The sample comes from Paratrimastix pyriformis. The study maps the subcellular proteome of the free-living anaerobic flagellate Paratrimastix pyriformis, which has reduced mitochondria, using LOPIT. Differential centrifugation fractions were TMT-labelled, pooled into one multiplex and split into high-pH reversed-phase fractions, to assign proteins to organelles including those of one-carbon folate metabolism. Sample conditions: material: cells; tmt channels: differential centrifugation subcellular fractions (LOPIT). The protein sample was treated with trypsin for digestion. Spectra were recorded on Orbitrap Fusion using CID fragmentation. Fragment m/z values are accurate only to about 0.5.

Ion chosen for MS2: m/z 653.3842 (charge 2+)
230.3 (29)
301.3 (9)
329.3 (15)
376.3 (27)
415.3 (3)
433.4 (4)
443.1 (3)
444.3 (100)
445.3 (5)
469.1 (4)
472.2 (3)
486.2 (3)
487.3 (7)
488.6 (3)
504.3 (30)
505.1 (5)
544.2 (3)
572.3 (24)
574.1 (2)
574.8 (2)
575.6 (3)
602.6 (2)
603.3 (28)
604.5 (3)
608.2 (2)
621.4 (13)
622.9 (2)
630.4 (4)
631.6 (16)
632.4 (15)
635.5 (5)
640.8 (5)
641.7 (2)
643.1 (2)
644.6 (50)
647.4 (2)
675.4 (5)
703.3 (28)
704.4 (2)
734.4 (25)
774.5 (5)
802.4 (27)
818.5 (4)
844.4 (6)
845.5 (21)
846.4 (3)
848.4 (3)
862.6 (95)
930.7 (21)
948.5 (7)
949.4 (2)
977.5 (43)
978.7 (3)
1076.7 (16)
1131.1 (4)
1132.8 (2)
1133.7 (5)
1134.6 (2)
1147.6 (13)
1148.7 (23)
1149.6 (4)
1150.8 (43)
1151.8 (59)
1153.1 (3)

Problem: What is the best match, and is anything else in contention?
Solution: (+229.16)-VDQMVQK(+229.16) 99%

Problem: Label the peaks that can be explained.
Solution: 376.3 y1 | 504.3 y2 | 603.3 y3 | 734.4 y4 | 862.6 y5 | 977.5 y6 | 329.3 b1 | 444.3 b2 | 572.3 b3 | 703.3 b4 | 802.4 b5 | 930.7 b6 | 486.2 y2-H2O | 487.3 y2-NH3 | 845.5 y5-NH3 | 301.3 a1 | 675.4 a4 | 774.5 a5 | 644.6 parent-H2O++ | 445.3 b2 M+1 | 505.1 y2 M+1 | 604.5 y3 M+1 | 704.4 b4 M+1 | 846.4 y5-NH3 M+1 | 978.7 y6 M+1

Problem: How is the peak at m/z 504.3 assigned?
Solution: It is y2 at m/z 504.3: the last 2 residues (QK), charge 1+.